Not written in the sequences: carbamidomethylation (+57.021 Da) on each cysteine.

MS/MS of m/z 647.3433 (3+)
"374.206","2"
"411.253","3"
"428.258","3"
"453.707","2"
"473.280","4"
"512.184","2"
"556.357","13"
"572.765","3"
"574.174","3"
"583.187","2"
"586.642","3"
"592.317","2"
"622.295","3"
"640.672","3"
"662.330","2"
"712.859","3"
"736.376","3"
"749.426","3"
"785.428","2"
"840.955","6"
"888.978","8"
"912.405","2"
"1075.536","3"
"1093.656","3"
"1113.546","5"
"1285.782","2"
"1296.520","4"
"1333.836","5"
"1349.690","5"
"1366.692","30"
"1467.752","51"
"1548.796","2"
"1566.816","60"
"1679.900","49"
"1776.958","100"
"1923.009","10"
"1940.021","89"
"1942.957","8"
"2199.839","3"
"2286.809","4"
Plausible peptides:
1. YPIVTPRPACGGDKPGVR (almost certain)
Mods: only the fixed ones
Chemical formula: C85H138N26O24S
Precursor error: -0.9 ppm
Explained intensity: 83%
Bond coverage: 9 of 17
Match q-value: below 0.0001
Protein match: Aggrecan core protein (ACAN, P16112)
Protein's organism: Homo sapiens
Order not shown by the fragments: P6-R7, P8-C10, G11-D13, P15-R18
Explained peaks:
374.206,b3
428.258,y4
473.280,b4
556.357,y5
785.428,y8
888.978,y17^2+
1113.546,y11
1349.690,y13-NH3
1366.692,y13
1467.752,y14
1548.796,y15-H2O
1566.816,y15
1679.900,y16
1776.958,y17
1940.021,precursor

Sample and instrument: Taxon: Homo sapiens. Cleaved with trypsin. The mass spectrometer used for acquisition was maXis.